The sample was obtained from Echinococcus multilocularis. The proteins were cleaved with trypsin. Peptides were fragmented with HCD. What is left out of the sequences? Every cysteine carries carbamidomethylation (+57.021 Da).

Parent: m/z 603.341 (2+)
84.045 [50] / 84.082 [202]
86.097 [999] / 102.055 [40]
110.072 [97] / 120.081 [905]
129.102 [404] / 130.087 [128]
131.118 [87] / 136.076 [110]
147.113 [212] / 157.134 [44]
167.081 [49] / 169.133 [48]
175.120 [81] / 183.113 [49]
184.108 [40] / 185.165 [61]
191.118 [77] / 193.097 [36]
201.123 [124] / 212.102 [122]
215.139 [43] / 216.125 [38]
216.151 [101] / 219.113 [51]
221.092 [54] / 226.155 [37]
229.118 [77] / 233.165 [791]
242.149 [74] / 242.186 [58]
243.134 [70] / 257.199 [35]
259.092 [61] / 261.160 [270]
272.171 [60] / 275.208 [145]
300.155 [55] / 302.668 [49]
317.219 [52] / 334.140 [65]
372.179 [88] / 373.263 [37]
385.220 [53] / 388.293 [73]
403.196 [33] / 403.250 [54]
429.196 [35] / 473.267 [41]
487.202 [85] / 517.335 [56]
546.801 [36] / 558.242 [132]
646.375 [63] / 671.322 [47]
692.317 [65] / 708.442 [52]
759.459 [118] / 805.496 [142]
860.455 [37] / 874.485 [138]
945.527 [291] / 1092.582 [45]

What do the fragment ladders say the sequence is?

The precursor sits at m/z 603.341 with charge 2+, so the neutral mass is 1204.667 Da.

Beginning at water plus a proton (19.018), read the y ions from the C-terminus:
y1 147.113: +128.095 = K
y2 275.208: +128.095 = K
y3 388.293: +113.085 = L/I
y4 517.335: +129.042 = E
y5 646.375: +129.040 = E
y6 759.459: +113.084 = L/I
y7 874.485: +115.026 = D
y8 945.527: +71.042 = A
y9 1092.582: +147.055 = F
Delta (MH+ - last y): 113.09 = L/I

LFADLEEIKK, calculated mass 1204.670 Da, is the peptide that was matched. Note that the steps do not separate L from I.

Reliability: very strong, 99%
Ion assignments: 147.11 -> y1; 275.21 -> y2; 388.29 -> y3; 517.34 -> y4; 646.38 -> y5; 759.46 -> y6; 874.49 -> y7; 945.53 -> y8; 473.27 -> y8^2+; 1092.58 -> y9; 546.80 -> y9^2+; 261.16 -> b2; 129.10 -> y1-18; 130.09 -> y1-17; 257.20 -> y2-18; 233.17 -> a2; 191.12 -> internal-FA-28; 201.12 -> internal-DL-28; 215.14 -> internal-LE-28; 219.11 -> internal-FA; 229.12 -> internal-DL; 242.19 -> internal-IK; 243.13 -> internal-LE; 259.09 -> internal-EE; 300.16 -> internal-ADL; 334.14 -> internal-FAD; 372.18 -> internal-LEE; 429.20 -> internal-ADLE; 487.20 -> internal-DLEE; 84.05 -> immonium E-18; 84.08 -> immonium K-17; 86.10 -> immonium L/I; 102.06 -> immonium E; 120.08 -> immonium F